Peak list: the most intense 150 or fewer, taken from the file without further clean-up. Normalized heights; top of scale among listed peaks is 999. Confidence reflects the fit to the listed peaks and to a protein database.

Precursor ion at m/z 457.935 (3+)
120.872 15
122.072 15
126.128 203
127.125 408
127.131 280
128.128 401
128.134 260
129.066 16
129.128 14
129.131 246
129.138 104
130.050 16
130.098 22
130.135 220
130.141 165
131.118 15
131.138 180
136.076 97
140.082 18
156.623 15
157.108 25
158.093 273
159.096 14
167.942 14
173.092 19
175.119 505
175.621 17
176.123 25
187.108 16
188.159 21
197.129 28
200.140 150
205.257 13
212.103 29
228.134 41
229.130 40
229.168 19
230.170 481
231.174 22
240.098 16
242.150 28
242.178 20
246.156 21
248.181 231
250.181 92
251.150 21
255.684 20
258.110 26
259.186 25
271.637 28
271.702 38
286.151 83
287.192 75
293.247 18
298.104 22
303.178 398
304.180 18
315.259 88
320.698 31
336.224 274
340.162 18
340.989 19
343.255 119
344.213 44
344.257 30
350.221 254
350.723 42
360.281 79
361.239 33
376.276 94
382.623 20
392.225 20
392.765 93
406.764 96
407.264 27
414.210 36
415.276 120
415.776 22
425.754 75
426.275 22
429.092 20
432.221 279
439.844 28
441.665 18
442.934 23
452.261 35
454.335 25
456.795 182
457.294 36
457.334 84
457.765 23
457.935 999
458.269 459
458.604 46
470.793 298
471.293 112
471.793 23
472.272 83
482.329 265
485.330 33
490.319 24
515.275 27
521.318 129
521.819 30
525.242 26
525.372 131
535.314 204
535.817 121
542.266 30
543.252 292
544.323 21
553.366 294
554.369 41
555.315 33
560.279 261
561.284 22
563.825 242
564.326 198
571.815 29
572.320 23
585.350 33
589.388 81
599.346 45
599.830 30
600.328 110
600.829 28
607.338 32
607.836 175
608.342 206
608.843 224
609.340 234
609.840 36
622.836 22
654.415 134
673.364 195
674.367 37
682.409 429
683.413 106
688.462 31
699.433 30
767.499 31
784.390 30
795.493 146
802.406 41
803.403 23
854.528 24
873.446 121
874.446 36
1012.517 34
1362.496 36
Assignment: (+229.16)-LRAELQEGAR
Certainty: 0.99
Runners-up: none found
Formula: C55[13C]4H103N18[15N]O18
Matched intensity: 71%
Cleavages seen: 9 of 9
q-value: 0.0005
Protein: Apolipoprotein A-I (APOA1, P02647)
Residues: 146-155
Organism: Homo sapiens
Peptide ends: one end was not made by the enzyme
Stretches of unproven order: none
Annotation: y1 (175.119), y2 (246.156), y3 (303.178), y4 (432.221), y5 (560.279), y6 (673.364), y7 (802.406), y8 (873.446), y9^2+ (515.275), b1 (343.255), b2^2+ (250.181), b4 (699.433), b4^2+ (350.221), b5^2+ (406.764), b6^2+ (470.793), b7^2+ (535.314), b8^2+ (563.825), b9^2+ (599.346), y1-18 (157.108), y1-17 (158.093), y2-17 (229.130), y3-17 (286.151), y4-18 (414.210), y5-18 (542.266), y5-17 (543.252), y5-18^2+ (271.637), y7-18 (784.390), y9-17 (1012.517), b2-17 (482.329), b3-17 (553.366), b4-17 (682.409), b5-17 (795.493), b8-17^2+ (555.315), a1 (315.259), precursor-17^3+ (452.261), precursor^3+ (457.935), internal GA (129.066), internal QE-18 (240.098), internal LQ (242.150), internal QE (258.110), whole tag (230.170), reporter (126.128), reporter (127.125), reporter (127.131), reporter (128.128), reporter (128.134), reporter (129.128), reporter (129.131), reporter (129.138), reporter (130.135), reporter (130.141), reporter (131.138), y1-17 M+1 (159.096), y1 M+1 (176.123), whole tag M+1 (231.174), y3 M+1 (304.180), b1 M+1 (344.257), b4^2+ M+1 (350.723), b5^2+ M+1 (407.264), precursor^3+ M+1 (458.269), precursor^3+ M+2 (458.604), b6^2+ M+1 (471.293), b6^2+ M+2 (471.793), b7^2+ M+1 (535.817), b3-17 M+1 (554.369), y5 M+1 (561.284), b8^2+ M+1 (564.326), y6 M+1 (674.367), b4-17 M+1 (683.413), y7 M+1 (803.403), y8 M+1 (874.446)

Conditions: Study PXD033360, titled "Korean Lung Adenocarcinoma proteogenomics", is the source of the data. The biological source of the sample is Homo sapiens. Digestion: trypsin. Note that the data were acquired on Q Exactive with HCD fragmentation.